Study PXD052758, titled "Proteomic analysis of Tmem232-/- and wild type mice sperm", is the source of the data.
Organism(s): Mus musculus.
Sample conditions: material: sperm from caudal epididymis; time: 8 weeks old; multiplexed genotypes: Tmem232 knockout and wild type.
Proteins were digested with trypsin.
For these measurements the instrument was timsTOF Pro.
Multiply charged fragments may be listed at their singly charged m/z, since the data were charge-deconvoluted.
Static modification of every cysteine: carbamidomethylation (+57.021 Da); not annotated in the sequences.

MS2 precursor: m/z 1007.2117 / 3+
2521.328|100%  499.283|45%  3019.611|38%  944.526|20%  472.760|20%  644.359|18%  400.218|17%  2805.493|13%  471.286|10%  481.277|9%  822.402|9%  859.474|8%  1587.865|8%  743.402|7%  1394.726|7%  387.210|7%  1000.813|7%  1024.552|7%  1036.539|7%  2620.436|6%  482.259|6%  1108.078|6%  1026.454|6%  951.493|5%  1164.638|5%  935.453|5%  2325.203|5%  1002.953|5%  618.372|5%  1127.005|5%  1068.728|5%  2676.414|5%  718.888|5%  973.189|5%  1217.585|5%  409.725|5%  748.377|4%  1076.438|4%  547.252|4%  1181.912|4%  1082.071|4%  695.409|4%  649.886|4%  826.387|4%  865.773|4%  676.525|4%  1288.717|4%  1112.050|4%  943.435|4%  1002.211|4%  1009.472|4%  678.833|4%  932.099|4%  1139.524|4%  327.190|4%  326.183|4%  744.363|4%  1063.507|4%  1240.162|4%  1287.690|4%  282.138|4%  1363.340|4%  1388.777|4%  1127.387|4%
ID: ITQGVPVYLFSDITPTPFVPYTVSHLK, probability 90%
Modified residues: none
Bond coverage: 9 of 26
Neutral mass: 3018.613 Da
Peptide ends: one end was not made by the enzyme
Residues the ladder does not order: I1-T2, Q3-G4, P6-V7, Y8-F10, S11-T14, P17-V19, P20-K27
Fragment matches: 944.526 (y8), 472.760 (y8²⁺), 1287.690 (y11), 644.359 (y11²⁺), 1388.777 (y12), 743.402 (y13²⁺), 951.493 (y17²⁺), 2325.203 (y20), 2521.328 (y22), 2620.436 (y23), 2805.493 (y25), 400.218 (b4), 499.283 (b5), 695.409 (b7), 1394.726 (y25-NH3²⁺), 481.277 (b5-H2O), 482.259 (b5-NH3), 3019.611 (precursor)